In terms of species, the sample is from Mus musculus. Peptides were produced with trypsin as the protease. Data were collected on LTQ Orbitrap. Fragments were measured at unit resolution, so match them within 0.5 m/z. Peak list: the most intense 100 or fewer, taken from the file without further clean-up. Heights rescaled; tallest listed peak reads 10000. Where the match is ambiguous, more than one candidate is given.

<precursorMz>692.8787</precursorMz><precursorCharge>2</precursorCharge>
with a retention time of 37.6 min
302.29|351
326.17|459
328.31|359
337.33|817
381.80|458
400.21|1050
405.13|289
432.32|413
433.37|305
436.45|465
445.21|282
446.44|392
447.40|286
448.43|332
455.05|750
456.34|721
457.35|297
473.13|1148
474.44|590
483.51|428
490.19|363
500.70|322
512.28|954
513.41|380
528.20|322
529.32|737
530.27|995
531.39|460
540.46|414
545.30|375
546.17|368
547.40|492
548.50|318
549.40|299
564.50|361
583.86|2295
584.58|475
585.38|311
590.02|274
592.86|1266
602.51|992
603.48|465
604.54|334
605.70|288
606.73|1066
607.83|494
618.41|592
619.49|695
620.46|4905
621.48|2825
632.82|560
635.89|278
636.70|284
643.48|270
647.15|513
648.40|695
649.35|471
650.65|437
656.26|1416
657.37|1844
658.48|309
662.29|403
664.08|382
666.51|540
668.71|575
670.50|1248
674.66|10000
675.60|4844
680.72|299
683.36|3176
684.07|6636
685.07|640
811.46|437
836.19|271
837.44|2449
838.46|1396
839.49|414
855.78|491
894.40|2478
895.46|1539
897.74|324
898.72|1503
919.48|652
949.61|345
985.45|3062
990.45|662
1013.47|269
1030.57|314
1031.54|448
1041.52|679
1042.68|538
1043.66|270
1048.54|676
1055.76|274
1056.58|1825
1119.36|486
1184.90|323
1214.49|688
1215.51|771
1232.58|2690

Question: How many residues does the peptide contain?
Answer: 13 residues.

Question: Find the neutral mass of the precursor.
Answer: 1383.743 Da, from (m/z − 1.00728) × 2.

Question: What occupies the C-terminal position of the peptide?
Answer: Lysine, written K.

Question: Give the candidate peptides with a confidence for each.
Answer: VTQASSNNFVAIK[Label:13C(6)]
How sure: 99%

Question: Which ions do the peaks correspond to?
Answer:
ion	m/z
precursor-H2O^2+	684.07
y9	985.45
b12	1232.58
y11-H2O^2+	583.86
y10	1056.58
y8	898.72
y11^2+	592.86
b7-H2O	670.50
b4	400.21
y3	337.33
b12-NH3	1215.51
b10	1048.54
y4	436.45
b10-NH3	1031.54
y7	811.46
b10-H2O	1030.57

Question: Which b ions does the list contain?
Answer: b4, b10 and b12.

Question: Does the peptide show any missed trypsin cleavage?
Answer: None.

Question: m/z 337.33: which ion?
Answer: m/z 337.33 is identified as y3, representing the last 3 residues (AIK), charge 1+.

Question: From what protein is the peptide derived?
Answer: UBX domain-containing protein 4 (Ubxn4, Q8VCH8), residues 45 to 57.